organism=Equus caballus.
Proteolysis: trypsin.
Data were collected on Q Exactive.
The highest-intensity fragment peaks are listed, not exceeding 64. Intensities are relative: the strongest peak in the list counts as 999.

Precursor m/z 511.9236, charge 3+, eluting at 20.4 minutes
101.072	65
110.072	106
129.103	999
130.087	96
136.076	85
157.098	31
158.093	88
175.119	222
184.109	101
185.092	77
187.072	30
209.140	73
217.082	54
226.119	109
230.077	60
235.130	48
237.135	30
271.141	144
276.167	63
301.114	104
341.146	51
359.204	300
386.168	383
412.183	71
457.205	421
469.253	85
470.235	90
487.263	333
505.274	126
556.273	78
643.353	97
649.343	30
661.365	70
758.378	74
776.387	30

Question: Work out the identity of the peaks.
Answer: 175.119 y1 | 276.167 y2 | 505.274 y4 | 661.365 y6 | 776.387 y7 | 157.098 b1 | 271.141 b2 | 386.168 b3 | 457.205 b4 | 556.273 b5 | 158.093 y1-NH3 | 359.204 y3-H2O | 487.263 y4-H2O | 643.353 y6-H2O | 129.103 a1 | 187.072 internal DA | 217.082 internal TD | 230.077 internal ND | 301.114 internal NDA | 101.072 Q immonium

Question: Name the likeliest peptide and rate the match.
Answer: (cam)-VNDAVTTDGVQTTR
Confidence: 90%